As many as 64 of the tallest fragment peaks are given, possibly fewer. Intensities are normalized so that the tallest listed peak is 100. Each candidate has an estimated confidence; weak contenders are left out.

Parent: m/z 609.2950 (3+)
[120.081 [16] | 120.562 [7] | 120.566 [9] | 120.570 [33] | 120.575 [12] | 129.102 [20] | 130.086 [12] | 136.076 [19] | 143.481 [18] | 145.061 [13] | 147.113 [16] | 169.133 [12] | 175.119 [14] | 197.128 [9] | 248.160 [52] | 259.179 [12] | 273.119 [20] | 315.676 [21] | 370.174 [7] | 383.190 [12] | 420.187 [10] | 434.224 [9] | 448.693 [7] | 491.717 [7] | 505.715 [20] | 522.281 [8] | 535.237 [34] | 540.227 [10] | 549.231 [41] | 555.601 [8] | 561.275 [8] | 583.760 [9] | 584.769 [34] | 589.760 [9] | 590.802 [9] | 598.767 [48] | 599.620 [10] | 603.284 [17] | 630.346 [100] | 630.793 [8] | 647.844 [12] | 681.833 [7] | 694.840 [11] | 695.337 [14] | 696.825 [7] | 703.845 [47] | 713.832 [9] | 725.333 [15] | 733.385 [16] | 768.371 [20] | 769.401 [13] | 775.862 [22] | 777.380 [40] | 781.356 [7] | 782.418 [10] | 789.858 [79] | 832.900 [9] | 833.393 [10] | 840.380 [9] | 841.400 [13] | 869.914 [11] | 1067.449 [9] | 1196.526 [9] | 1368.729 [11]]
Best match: SGQFPVIENSVPVGETK + a potassium ion in place of a proton (+37.956 Da) (site open) - 0.90
Taxon: Caenorhabditis elegans
Precursor neutral mass: 1824.863 Da
Fragment annotation:
[120.081 [16] Imm-F | 120.562 [7] ? | 120.566 [9] ? | 120.570 [33] ? | 120.575 [12] ? | 129.102 [20] y1-H2O | 130.086 [12] y1-NH3 | 136.076 [19] ? | 143.481 [18] ? | 145.061 [13] b2 | 147.113 [16] y1 | 169.133 [12] ? | 175.119 [14] ? | 197.128 [9] ? | 248.160 [52] y2 | 259.179 [12] ? | 273.119 [20] b3 | 315.676 [21] y6^2 | 370.174 [7] ? | 383.190 [12] PVGE internal | 420.187 [10] b4 | 434.224 [9] y4 | 448.693 [7] ? | 491.717 [7] ? | 505.715 [20] ? | 522.281 [8] ? | 535.237 [34] ? | 540.227 [10] ? | 549.231 [41] ? | 555.601 [8] ? | 561.275 [8] y15^3 | 583.760 [9] ? | 584.769 [34] ? | 589.760 [9] ? | 590.802 [9] ? | 598.767 [48] ? | 599.620 [10] ? | 603.284 [17] prec-H2O^3 | 630.346 [100] y6 | 630.793 [8] ? | 647.844 [12] ? | 681.833 [7] ? | 694.840 [11] y13-H2O^2 | 695.337 [14] y13-NH3^2 | 696.825 [7] ? | 703.845 [47] y13^2 | 713.832 [9] ? | 725.333 [15] ? | 733.385 [16] ? | 768.371 [20] y14-H2O^2 | 769.401 [13] ? | 775.862 [22] ? | 777.380 [40] y14^2 | 781.356 [7] ? | 782.418 [10] ? | 789.858 [79] ? | 832.900 [9] y15-NH3^2 | 833.393 [10] ? | 840.380 [9] ? | 841.400 [13] ? | 869.914 [11] y16^2 | 1067.449 [9] ? | 1196.526 [9] b11 | 1368.729 [11] ?]

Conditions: Organism(s): Caenorhabditis elegans. Experimental condition: treatment: BS3 cross-linking; dose: 0.5 mM BS3; extract: in-gel trypsin digest of cross-linked bands. Protease used: trypsin. MS used: Orbitrap Ascend.